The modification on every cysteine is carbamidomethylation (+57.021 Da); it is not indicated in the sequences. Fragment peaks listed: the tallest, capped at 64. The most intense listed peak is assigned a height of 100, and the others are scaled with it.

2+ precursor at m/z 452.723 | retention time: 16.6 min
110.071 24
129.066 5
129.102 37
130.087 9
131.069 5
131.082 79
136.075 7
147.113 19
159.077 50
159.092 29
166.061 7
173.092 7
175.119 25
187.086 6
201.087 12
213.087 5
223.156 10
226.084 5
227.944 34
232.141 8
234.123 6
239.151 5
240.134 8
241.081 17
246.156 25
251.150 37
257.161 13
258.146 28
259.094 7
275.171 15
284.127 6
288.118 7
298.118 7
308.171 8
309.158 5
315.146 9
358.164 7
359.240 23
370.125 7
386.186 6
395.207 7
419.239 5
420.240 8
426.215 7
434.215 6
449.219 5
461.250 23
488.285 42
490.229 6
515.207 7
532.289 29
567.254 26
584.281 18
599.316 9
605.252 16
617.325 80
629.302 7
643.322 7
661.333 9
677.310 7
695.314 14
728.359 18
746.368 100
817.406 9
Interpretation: SAEEELAR
Probability: 99%
Alternatives: none in contention
Explained intensity: 47% | Backbone bonds with an ion: 7 of 7 | Precursor neutral mass: 903.431 Da | Order taken from the database: none
Peaks accounted for: [(131.082, "a2"), (159.077, "b2"), (173.092, "internal AE-CO"), (175.119, "y1"), (201.087, "internal AE"), (241.081, "internal EE-H2O"), (246.156, "y2"), (259.094, "internal EE"), (288.118, "b3"), (359.240, "y3"), (488.285, "y4"), (599.316, "y5-H2O"), (617.325, "y5"), (728.359, "y6-H2O"), (746.368, "y6"), (817.406, "y7")]
Probable co-eluting peptide: LHGSGDQEAWQK/3 at m/z 452.55, with y1 147.113, b2 251.150, y2 275.171, b3 308.171, b4 395.207, y3 461.250, y4 532.289, b6 567.254, y5 661.333, b7 695.314

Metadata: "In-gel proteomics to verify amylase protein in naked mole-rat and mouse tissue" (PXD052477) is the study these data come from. The study covers Mus musculus and Heterocephalus glaber. Sample conditions: extract: in-gel tryptic digest. The digestion used trypsin. Spectra were recorded on Orbitrap Exploris 480 using HCD fragmentation.